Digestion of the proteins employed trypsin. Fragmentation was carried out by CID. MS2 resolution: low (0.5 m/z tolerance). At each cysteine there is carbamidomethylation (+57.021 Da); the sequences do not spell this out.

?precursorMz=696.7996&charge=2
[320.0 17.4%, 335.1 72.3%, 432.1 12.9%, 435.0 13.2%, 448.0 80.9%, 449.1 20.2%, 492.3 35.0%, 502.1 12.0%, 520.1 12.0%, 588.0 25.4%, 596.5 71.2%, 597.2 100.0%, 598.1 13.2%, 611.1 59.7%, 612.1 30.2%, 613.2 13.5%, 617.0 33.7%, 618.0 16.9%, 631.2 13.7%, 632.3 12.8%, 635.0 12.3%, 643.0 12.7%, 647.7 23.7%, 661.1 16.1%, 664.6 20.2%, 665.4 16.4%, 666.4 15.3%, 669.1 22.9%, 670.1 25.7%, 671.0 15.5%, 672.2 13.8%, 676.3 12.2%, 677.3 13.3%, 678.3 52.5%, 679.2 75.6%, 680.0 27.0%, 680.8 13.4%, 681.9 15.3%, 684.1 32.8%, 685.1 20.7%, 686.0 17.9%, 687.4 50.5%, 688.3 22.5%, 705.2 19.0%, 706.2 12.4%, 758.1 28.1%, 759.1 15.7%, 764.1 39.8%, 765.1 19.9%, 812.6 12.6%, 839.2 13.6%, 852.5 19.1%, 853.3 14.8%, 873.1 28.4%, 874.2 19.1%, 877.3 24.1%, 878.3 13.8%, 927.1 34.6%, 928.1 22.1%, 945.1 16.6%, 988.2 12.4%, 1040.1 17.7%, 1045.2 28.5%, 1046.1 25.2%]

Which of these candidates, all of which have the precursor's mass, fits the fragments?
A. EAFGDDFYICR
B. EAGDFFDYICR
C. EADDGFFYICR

Choice A, EAFGDDFYICR. Matched ions (b and y): 12 for A, 8 for B and 8 for C.

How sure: 99%
Fragment assignments:
y2 335.1
y3 448.0
y4 611.1
y5 758.1
y6 873.1
y7 988.2
y8 1045.2
y9 2+ 596.5
b5 520.1
b6 635.0
b8 945.1
b6-H2O 617.0
b7-H2O 764.1
b8-H2O 927.1
a3 320.0
precursor-H2O 2+ 687.4
y3 iso1 449.1
y4 iso1 612.1
b6-H2O iso1 618.0
y5 iso1 759.1
b7-H2O iso1 765.1
y6 iso1 874.2
b8-H2O iso1 928.1